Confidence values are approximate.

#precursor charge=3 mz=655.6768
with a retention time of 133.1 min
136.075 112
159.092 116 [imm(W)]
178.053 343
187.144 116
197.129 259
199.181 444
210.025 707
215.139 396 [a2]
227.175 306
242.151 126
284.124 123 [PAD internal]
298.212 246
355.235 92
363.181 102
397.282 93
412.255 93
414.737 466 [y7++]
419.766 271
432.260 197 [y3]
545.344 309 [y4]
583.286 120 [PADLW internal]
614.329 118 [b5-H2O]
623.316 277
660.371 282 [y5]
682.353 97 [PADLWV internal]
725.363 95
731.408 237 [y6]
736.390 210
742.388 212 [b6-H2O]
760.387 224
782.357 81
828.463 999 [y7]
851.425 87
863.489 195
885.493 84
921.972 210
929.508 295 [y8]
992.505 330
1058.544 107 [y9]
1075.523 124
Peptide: EIKFNQFETPADLWVK (prob. 99%)
Formula: C93H137N21O26
Theoretical neutral mass: 1964.0044 Da
Precursor error: +2.1 ppm
Intensity explained: 44%
Backbone bonds with an ion: 7 of 15
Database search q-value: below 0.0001
Organism: Caenorhabditis elegans
Precursor neutral mass: 1964.009 Da

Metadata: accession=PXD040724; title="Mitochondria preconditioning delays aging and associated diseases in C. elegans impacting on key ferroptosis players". The sample was obtained from Caenorhabditis elegans. Recorded for this sample: material: whole worms; extract: tryptic digest of worm lysate. Digestion protease: trypsin. Instrument | Q Exactive.